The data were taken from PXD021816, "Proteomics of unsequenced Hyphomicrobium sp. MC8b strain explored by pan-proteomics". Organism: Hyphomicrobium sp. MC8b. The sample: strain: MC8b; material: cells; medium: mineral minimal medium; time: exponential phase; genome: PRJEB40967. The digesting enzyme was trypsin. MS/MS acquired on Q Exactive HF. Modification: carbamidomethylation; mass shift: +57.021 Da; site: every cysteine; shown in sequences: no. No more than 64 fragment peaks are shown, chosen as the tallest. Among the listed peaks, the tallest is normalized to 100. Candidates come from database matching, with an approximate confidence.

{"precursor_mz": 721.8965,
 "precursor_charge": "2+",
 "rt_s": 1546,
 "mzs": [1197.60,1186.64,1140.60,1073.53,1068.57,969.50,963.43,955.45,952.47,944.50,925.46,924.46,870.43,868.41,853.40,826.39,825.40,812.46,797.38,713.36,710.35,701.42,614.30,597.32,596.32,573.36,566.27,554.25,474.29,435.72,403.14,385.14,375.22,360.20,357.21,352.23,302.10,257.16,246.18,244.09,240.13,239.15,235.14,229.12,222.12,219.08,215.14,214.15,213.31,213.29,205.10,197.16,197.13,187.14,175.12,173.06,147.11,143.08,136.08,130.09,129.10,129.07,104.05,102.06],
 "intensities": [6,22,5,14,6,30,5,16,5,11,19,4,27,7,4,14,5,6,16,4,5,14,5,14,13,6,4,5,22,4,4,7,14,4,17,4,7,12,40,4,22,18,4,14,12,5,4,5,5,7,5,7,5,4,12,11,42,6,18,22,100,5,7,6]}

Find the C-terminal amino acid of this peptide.
Lysine, i.e. K.

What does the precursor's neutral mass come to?
1441.778 Da [(m/z − 1.00728) × 2].

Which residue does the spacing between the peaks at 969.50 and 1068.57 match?
The gap equals 99.07 and corresponds to valine (V), which has a residue mass of 99.07.

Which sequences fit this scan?
KQLEDQGAVVEVK
Confidence: confident, 99%

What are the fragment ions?
129.10	y1-H2O+
147.11	y1+
246.18	y2+
969.50	b9+
870.43	b8+
130.09	y1-NH3+
474.29	y4+
240.13	b2-NH3+
1186.64	y11+
239.15	b2-H2O+
357.21	y3-H2O+
701.42	y7+
375.22	y3+
229.12	int(VE)
1073.53	y10+
257.16	b2+
944.50	y9+
1068.57	b10+
102.06	imm E
1197.60	b11+
573.36	y5+
812.46	y8-NH3+
129.07	int(GA)
952.47	b9-NH3+
244.09	int(DQ)
352.23	b3-H2O+
853.40	b8-NH3+
435.72	b8++

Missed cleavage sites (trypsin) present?
1 (after K1).

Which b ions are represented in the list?
b2, b8, b9, b10 and b11.